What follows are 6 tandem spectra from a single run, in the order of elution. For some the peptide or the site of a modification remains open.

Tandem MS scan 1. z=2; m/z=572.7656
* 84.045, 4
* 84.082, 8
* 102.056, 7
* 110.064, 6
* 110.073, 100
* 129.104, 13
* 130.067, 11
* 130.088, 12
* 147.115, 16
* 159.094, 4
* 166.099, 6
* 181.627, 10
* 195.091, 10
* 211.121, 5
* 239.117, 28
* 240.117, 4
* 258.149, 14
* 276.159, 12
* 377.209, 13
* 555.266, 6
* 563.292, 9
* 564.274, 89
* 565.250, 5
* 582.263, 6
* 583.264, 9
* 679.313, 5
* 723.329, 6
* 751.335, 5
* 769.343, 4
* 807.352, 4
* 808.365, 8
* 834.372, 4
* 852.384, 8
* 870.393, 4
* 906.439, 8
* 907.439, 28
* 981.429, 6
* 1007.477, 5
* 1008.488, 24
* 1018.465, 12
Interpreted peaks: 147.115 (y1 +K), 276.159 (y2 +E), 377.209 (y3 +T), 563.292 (y4 +W), 807.352 (y6 +ED), 906.439 (y7 +V), 1007.477 (y8 +T), 239.117 (b2 +HT), 582.263 (b5 +VED), 129.104 (y1-H2O), 130.088 (y1-NH3), 258.149 (y2-H2O), 211.121 (a2), 84.045 (imm(E-H2O)), 84.082 (imm(K-NH3)), 102.056 (imm(E)), 110.073 (imm(H)), 159.094 (imm(W))
Plausible peptides:
1. HTVEDWTEK - 0.99
Theoretical neutral mass: 1143.5197 Da
From protein: Thioredoxin H3 (TRX3, Q42403)
Protein's organism: Arabidopsis thaliana

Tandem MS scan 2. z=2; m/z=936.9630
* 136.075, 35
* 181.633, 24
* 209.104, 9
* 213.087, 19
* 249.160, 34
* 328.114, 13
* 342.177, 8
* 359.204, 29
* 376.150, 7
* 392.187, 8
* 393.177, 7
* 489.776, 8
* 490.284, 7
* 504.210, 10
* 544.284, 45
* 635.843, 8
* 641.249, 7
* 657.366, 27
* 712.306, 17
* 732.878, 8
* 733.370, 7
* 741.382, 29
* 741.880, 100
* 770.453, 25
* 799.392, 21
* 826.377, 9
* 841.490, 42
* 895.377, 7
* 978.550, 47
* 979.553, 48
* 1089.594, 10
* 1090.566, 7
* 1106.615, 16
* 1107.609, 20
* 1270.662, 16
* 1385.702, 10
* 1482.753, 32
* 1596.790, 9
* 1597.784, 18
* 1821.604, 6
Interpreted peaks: 359.204 (y3 +PSR), 544.284 (y5 +GQ), 657.366 (y6 +I), 770.453 (y7 +L), 841.490 (y8 +A), 978.550 (y9 +H), 489.776 (y9^2), 1106.615 (y10 +Q), 741.382 (y13^2 +PDY), 1596.790 (y14 +D), 392.187 (b3 +YID), 895.377 (b7), 342.177 (y3-NH3), 1089.594 (y10-NH3), 732.878 (y13-NH3^2), 249.160 (a2), 209.104 (internal-HA), 213.087 (internal-DP), 328.114 (internal-DPD), 376.150 (internal-PDY), 504.210 (internal-PDYQ), 712.306 (internal-PDYQHA), 136.075 (imm(Y)), 979.553 (y9 iso1), 1107.609 (y10 iso1)
Plausible peptides:
1. YIDPDYQHALIGQPSR - 0.99
Theoretical neutral mass: 1871.9166 Da

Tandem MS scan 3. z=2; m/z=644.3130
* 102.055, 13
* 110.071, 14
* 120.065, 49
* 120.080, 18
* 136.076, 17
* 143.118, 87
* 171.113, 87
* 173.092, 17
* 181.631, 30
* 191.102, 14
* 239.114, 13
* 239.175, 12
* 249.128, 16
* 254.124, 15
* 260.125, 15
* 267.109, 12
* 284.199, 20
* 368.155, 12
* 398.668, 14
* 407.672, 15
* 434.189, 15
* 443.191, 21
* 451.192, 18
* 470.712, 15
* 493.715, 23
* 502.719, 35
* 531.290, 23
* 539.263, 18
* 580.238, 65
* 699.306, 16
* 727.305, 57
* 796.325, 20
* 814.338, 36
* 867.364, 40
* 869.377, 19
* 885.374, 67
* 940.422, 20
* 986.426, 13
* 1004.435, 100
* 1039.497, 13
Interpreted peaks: 120.065 (y1 +T), 191.102 (y2 +A), 1004.435 (y9), 502.719 (y9^2), 171.113 (b2 +GL), 284.199 (b3 +L), 102.055 (y1-H2O), 173.092 (y2-H2O), 260.125 (y3-H2O), 986.426 (y9-H2O), 493.715 (y9-H2O^2), 143.118 (a2), 239.114 (internal-TH), 267.109 (internal-HE), 368.155 (internal-THE), 451.192 (internal-PDTH), 580.238 (internal-PDTHE), 727.305 (internal-PDTHEF), 110.071 (imm(H)), 120.080 (imm(F))
Plausible peptides:
1. GLLPDTHEFSAT - 0.65

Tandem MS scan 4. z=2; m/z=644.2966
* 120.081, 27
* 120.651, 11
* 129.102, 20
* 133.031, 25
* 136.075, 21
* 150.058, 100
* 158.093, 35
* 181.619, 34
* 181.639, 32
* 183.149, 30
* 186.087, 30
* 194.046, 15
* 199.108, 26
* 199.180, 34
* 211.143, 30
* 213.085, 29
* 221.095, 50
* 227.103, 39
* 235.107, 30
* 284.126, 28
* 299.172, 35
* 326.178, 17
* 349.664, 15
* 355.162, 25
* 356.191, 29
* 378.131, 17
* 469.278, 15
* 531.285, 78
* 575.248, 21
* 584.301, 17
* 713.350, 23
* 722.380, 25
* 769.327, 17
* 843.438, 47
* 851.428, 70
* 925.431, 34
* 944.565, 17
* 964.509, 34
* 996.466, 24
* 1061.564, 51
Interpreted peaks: 150.058 (y1 +M), 221.095 (y2 +A), 575.248 (y6), 186.087 (b2 +NA), 299.172 (b3 +L), 356.191 (b4 +G), 469.278 (b5 +I), 584.301 (b6 +D), 713.350 (b7 +E), 925.431 (b9 +PD), 996.466 (b10 +A), 158.093 (a2), 284.126 (internal-PDA), 355.162 (internal-PDAA)
Plausible peptides:
1. NALGIDEPDAAAM - 0.99
Theoretical neutral mass: 1286.5813 Da

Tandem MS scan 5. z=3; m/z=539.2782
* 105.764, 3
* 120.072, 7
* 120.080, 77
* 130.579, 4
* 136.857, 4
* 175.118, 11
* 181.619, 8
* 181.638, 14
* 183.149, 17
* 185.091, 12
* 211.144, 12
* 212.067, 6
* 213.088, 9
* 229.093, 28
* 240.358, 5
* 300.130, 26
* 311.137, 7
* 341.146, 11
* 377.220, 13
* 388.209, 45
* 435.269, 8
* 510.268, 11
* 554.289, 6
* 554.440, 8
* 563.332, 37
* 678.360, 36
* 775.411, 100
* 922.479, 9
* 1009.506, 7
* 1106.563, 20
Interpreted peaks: 175.118 (y1 +R), 435.269 (y3 +LF), 563.332 (y4 +Q), 678.360 (y5 +D), 775.411 (y6 +P), 388.209 (y6^2), 922.479 (y7 +F), 1009.506 (y8 +S), 1106.563 (y9 +P), 229.093 (b2 +NN), 300.130 (b3 +A), 510.268 (b5 +PI), 212.067 (b2-NH3), 183.149 (internal-PI-CO), 185.091 (internal-PS), 211.144 (internal-PI), 213.088 (internal-PD), 341.146 (internal-PDQ), 120.080 (imm(F))
Plausible peptides:
1. NNAPIPSFPDQLFR - 0.99
Theoretical neutral mass: 1614.8154 Da

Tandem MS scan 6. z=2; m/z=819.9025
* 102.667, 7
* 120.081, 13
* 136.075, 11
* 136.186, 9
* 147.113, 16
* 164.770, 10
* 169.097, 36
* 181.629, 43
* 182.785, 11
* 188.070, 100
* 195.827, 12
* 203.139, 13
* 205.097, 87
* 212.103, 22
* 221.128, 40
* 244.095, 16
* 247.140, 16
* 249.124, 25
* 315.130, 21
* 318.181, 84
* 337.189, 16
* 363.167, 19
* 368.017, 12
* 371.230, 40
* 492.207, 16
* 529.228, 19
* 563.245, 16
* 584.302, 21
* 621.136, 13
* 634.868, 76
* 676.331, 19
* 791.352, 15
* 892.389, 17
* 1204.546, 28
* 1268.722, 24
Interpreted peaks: 205.097 (y1 +W), 318.181 (y2 +I), 249.124 (b2 +TF), 363.167 (b3 +N), 492.207 (b4 +E), 563.245 (b5 +A), 676.331 (b6 +L), 791.352 (b7 +D), 1204.546 (b11-H2O), 221.128 (a2), 244.095 (internal-NE), 315.130 (internal-NEA), 120.081 (imm(F))
Plausible peptides:
1. TFNEALDTTQTVIW - 0.99
Theoretical neutral mass: 1637.7937 Da

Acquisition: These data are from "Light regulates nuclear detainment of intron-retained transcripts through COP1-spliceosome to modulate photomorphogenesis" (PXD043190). Sample: Arabidopsis thaliana. Immunoprecipitation of tagged DCS proteins, on-bead Lys-C/trypsin digestion, StageTip cleanup; Easy-nLC 1200 with a 35 cm C18 column, 75 min gradient; Orbitrap Eclipse DDA with HCD fragmentation and ion-trap MS2. Experimental condition: genotype: DCS1 overexpression (YFP tag); treatment: immunoprecipitation bait DCS1 (YFP tag). The protease here was trypsin. Acquired with HCD fragmentation.